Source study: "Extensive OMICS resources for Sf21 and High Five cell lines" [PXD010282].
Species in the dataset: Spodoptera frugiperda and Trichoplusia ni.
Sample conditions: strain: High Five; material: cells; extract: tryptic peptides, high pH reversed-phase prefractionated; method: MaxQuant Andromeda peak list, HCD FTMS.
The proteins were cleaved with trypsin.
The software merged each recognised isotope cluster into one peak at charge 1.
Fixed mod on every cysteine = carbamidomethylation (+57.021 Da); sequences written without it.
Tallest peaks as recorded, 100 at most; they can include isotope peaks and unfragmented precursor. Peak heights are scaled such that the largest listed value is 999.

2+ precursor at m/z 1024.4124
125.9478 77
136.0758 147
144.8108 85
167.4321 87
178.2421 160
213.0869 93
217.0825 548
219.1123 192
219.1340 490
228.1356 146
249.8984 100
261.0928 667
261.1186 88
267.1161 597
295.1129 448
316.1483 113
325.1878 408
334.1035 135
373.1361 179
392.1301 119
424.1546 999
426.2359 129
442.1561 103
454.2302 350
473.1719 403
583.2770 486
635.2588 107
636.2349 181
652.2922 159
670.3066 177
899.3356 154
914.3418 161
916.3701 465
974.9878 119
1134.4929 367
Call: YMEMETEPLNEESMDTV
Reliability: highly likely
Monoisotopic mass: 2046.8108 Da
Precursor error: -0.3 ppm
Share of listed intensity explained: 55%
Backbone bonds with an ion: 4 of 16
Species: Trichoplusia ni
Neutral mass: 2046.810 Da
Peak annotations:
m/z 219.13: y(2)
m/z 1134.49: y(10)
m/z 295.11: b(2)
m/z 424.15: b(3)
m/z 914.34: b(7)
m/z 316.15: y(3)-H2O
m/z 267.12: a(2)
m/z 325.19: int PLN
m/z 373.14: int NEE
m/z 392.13: int MEM
m/z 454.23: int EPLN
m/z 583.28: int PLNEE
m/z 670.31: int PLNEES
m/z 136.08: imm(Y)